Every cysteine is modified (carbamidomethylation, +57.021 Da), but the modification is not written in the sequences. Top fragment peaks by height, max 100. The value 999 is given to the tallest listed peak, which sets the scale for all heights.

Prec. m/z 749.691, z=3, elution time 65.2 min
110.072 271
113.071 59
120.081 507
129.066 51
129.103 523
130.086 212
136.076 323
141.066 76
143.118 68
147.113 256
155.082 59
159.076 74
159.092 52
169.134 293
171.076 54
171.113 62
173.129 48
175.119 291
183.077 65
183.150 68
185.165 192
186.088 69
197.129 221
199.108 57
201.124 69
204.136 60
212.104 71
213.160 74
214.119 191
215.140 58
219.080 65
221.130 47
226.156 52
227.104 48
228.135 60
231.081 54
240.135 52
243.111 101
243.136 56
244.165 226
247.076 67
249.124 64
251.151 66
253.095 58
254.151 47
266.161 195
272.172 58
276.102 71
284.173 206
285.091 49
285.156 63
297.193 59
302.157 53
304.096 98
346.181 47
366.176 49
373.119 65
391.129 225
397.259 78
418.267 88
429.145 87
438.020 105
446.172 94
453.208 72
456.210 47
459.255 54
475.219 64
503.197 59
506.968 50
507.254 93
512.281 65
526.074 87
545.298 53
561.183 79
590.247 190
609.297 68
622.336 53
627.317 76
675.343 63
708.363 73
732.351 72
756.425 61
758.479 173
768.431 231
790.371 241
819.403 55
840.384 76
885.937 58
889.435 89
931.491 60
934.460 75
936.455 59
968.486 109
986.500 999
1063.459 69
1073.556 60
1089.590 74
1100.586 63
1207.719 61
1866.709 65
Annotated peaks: y1+ +K at 147.113, y2+ +H at 284.173, y3+ +I at 397.259, y4+ +D at 512.281, y5+ +D at 627.317, y6+ +Y at 790.371, y7+ +V at 889.435, y8+ +P at 986.500, b3+ +SGM at 276.102, b4+ +D at 391.129, y1-H2O+ at 129.103, y1-NH3+ at 130.086, y2-H2O+ at 266.161, y5-H2O+ at 609.297, y8-H2O+ at 968.486, b4-H2O+ at 373.119, b6-H2O+ at 561.183, int. NAG at 243.111, int. VNA at 285.156, int. MGI at 302.157, int. GMD at 304.096, int. DIH at 366.176, int. PVYD at 475.219, int. PVYDD at 590.247, imm(H) at 110.072, imm(Y) at 136.076
Leading candidate: SGMDMGIVNAGNLPVYDDIHK isolated at M+1
ID confidence: favoured, 80%
Also possible: something else [outside chance, 20%]

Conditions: In terms of species, the sample is from Homo sapiens. The proteins were cleaved with trypsin. Fragmentation by HCD.